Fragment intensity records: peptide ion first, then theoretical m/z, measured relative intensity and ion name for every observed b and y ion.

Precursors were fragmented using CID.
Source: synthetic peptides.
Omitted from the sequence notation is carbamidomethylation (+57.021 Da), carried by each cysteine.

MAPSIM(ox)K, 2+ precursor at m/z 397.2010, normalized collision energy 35
- mz[203.085]=31 <b2>
- mz[296.162]=67 <y5(2+)>
- mz[494.264]=2 <y4>
- mz[591.317]=100 <y5>
- mz[662.354]=7 <y6>

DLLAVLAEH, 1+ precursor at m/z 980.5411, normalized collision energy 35
- mz[342.202]=7 <b3>
- mz[356.156]=24 <y3>
- mz[413.239]=37 <b4>
- mz[469.241]=52 <y4>
- mz[512.308]=51 <b5>
- mz[568.309]=26 <y5>
- mz[625.392]=67 <b6>
- mz[639.346]=20 <y6>
- mz[696.429]=100 <b7>
- mz[752.430]=20 <y7>
- mz[825.472]=98 <b8>
- mz[865.514]=22 <y8>

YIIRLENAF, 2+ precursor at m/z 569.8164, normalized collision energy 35
- mz[166.086]=7 <y1>
- mz[237.123]=11 <y2>
- mz[277.155]=18 <b2>
- mz[351.166]=7 <y3>
- mz[390.239]=4 <b3>
- mz[431.743]=2 <y7(2+)>
- mz[451.758]=31 <b7(2+)>
- mz[480.209]=51 <y4>
- mz[487.277]=100 <b8(2+)>
- mz[488.285]=24 <y8(2+)>
- mz[546.340]=53 <b4>
- mz[593.293]=7 <y5>
- mz[659.424]=9 <b5>
- mz[749.394]=7 <y6>
- mz[788.466]=20 <b6>
- mz[862.478]=36 <y7>
- mz[902.509]=20 <b7>
- mz[973.547]=29 <b8>
- mz[975.562]=7 <y8>

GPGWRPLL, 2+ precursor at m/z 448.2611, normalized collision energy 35
- mz[132.102]=6 <y1>
- mz[155.081]=10 <b2>
- mz[212.103]=8 <b3>
- mz[245.186]=6 <y2>
- mz[326.172]=6 <b6(2+)>
- mz[342.239]=24 <y3>
- mz[371.224]=8 <y6(2+)>
- mz[382.714]=100 <b7(2+)>
- mz[398.182]=19 <b4>
- mz[419.750]=41 <y7(2+)>
- mz[498.340]=36 <y4>
- mz[554.283]=29 <b5>
- mz[651.336]=10 <b6>
- mz[684.419]=17 <y5>
- mz[741.441]=55 <y6>
- mz[764.420]=36 <b7>

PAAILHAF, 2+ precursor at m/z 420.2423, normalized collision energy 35
- mz[166.086]=15 <y1>
- mz[169.097]=27 <b2>
- mz[237.123]=20 <y2>
- mz[240.134]=17 <b3>
- mz[302.184]=100 <b6(2+)>
- mz[336.197]=1 <y6(2+)>
- mz[337.703]=98 <b7(2+)>
- mz[353.218]=14 <b4>
- mz[374.182]=13 <y3>
- mz[466.302]=15 <b5>
- mz[487.266]=20 <y4>
- mz[600.350]=16 <y5>
- mz[603.361]=26 <b6>
- mz[671.388]=72 <y6>
- mz[674.398]=11 <b7>
- mz[742.425]=24 <y7>

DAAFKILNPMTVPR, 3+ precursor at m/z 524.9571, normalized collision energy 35
- mz[187.071]=20 <b2>
- mz[258.108]=14 <b3>
- mz[267.140]=1 <b5(2+)>
- mz[272.172]=11 <y2>
- mz[323.682]=1 <b6(2+)>
- mz[350.694]=100 <y6(2+)>
- mz[371.240]=14 <y3>
- mz[380.224]=5 <b7(2+)>
- mz[405.177]=7 <b4>
- mz[407.716]=32 <y7(2+)>
- mz[437.245]=14 <b8(2+)>
- mz[464.258]=2 <y8(2+)>
- mz[472.288]=84 <y4>
- mz[485.771]=46 <b9(2+)>
- mz[533.272]=1 <b5>
- mz[551.292]=26 <b10(2+)>
- mz[584.847]=10 <y10(2+)>
- mz[601.816]=14 <b11(2+)>
- mz[603.328]=11 <y5>
- mz[646.356]=2 <b6>
- mz[651.350]=2 <b12(2+)>
- mz[658.381]=58 <y11(2+)>
- mz[693.900]=54 <y12(2+)>
- mz[700.381]=16 <y6>
- mz[729.419]=8 <y13(2+)>
- mz[759.440]=19 <b7>
- mz[814.424]=2 <y7>
- mz[873.483]=50 <b8>

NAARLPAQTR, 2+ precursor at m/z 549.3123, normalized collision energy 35
- mz[175.119]=16 <y1>
- mz[186.087]=12 <b2>
- mz[257.124]=9 <b3>
- mz[276.167]=6 <y2>
- mz[286.661]=2 <y5(2+)>
- mz[312.185]=1 <b6(2+)>
- mz[343.203]=5 <y6(2+)>
- mz[347.703]=4 <b7(2+)>
- mz[404.225]=4 <y3>
- mz[411.733]=6 <b8(2+)>
- mz[413.226]=34 <b4>
- mz[421.254]=10 <y7(2+)>
- mz[456.772]=32 <y8(2+)>
- mz[462.257]=11 <b9(2+)>
- mz[475.262]=11 <y4>
- mz[492.291]=21 <y9(2+)>
- mz[526.310]=39 <b5>
- mz[572.315]=100 <y5>
- mz[623.362]=8 <b6>
- mz[685.399]=68 <y6>
- mz[694.399]=20 <b7>
- mz[822.458]=45 <b8>
- mz[841.500]=2 <y7>
- mz[912.537]=1 <y8>
- mz[923.506]=28 <b9>

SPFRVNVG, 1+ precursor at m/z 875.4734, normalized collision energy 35
- mz[332.160]=6 <b3>
- mz[488.262]=68 <b4>
- mz[544.320]=53 <y5>
- mz[587.330]=17 <b5>
- mz[691.389]=40 <y6>
- mz[701.373]=58 <b6>
- mz[788.441]=23 <y7>
- mz[800.441]=100 <b7>

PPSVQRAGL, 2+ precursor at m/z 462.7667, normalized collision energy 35
- mz[195.113]=3 <b2>
- mz[282.145]=2 <b3>
- mz[333.190]=3 <b6(2+)>
- mz[368.709]=2 <b7(2+)>
- mz[381.213]=2 <b4>
- mz[397.219]=4 <b8(2+)>
- mz[414.240]=100 <y8(2+)>
- mz[416.262]=3 <y4>
- mz[509.272]=1 <b5>
- mz[544.320]=11 <y5>
- mz[643.389]=9 <y6>
- mz[730.421]=21 <y7>
- mz[827.473]=27 <y8>

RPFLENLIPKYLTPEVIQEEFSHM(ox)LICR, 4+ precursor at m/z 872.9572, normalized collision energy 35
- mz[335.150]=3 <y2>
- mz[379.203]=1 <b6(2+)>
- mz[423.210]=3 <y6(2+)>
- mz[435.745]=9 <b7(2+)>
- mz[448.234]=3 <y3>
- mz[466.726]=3 <y7(2+)>
- mz[492.287]=1 <b8(2+)>
- mz[495.626]=1 <b12(3+)>
- mz[540.260]=4 <y8(2+)>
- mz[561.318]=7 <y4>
- mz[602.955]=14 <y14(3+)>
- mz[604.781]=9 <y9(2+)>
- mz[635.306]=3 <y15(3+)>
- mz[637.696]=3 <b16(3+)>
- mz[643.356]=4 <b5>
- mz[668.989]=3 <y16(3+)>
- mz[669.302]=3 <y10(2+)>
- mz[675.391]=1 <b17(3+)>
- mz[686.393]=8 <b11(2+)>
- mz[706.683]=4 <y17(3+)>
- mz[708.353]=8 <y5>
- mz[718.077]=3 <b18(3+)>
- mz[733.332]=4 <y11(2+)>
- mz[742.935]=7 <b12(2+)>
- mz[757.399]=18 <b6>
- mz[761.091]=7 <b19(3+)>
- mz[789.874]=5 <y12(2+)>
- mz[793.459]=11 <b13(2+)>
- mz[804.105]=9 <b20(3+)>
- mz[836.087]=67 <y20(3+)>
- mz[839.408]=8 <y13(2+)>
- mz[841.985]=5 <b14(2+)>
- mz[845.412]=14 <y6>
- mz[853.128]=11 <b21(3+)>
- mz[903.929]=4 <y14(2+)>
- mz[906.506]=5 <b15(2+)>
- mz[911.477]=1 <y22(3+)>
- mz[932.444]=9 <y7>
- mz[949.491]=5 <y23(3+)>
- mz[952.456]=42 <y15(2+)>
- mz[956.041]=22 <b16(2+)>
- mz[976.837]=5 <b24(3+)>
- mz[983.567]=100 <b8>
- mz[992.505]=3 <y24(3+)>
- mz[1002.979]=12 <y16(2+)>
- mz[1012.583]=7 <b17(2+)>
- mz[1014.532]=7 <b25(3+)>
- mz[1030.200]=3 <y25(3+)>
- mz[1052.226]=4 <b26(3+)>
- mz[1059.522]=28 <y17(2+)>
- mz[1076.612]=5 <b18(2+)>
- mz[1079.512]=9 <y8>
- mz[1080.620]=5 <b9>
- mz[1105.570]=3 <b27(3+)>
- mz[1111.573]=7 <y27(3+)>
- mz[1141.053]=49 <y18(2+)>
- mz[1205.101]=8 <y19(2+)>
- mz[1205.654]=8 <b20(2+)>
- mz[1208.715]=8 <b10>
- mz[1253.627]=74 <y20(2+)>
- mz[1337.598]=4 <y10>
- mz[1578.740]=3 <y12>

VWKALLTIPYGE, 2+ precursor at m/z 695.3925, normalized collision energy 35
- mz[286.155]=3 <b2>
- mz[368.145]=3 <y3>
- mz[414.250]=2 <b3>
- mz[465.198]=100 <y4>
- mz[485.287]=2 <b4>
- mz[552.819]=1 <y10(2+)>
- mz[578.282]=45 <y5>
- mz[593.355]=3 <b10(2+)>
- mz[598.371]=22 <b5>
- mz[621.866]=6 <b11(2+)>
- mz[645.858]=5 <y11(2+)>
- mz[679.330]=15 <y6>
- mz[711.455]=33 <b6>
- mz[792.414]=21 <y7>
- mz[812.503]=42 <b7>
- mz[905.498]=3 <y8>
- mz[925.587]=87 <b8>
- mz[976.535]=6 <y9>
- mz[1022.640]=1 <b9>
- mz[1104.630]=6 <y10>
- mz[1185.703]=3 <b10>
- mz[1242.724]=1 <b11>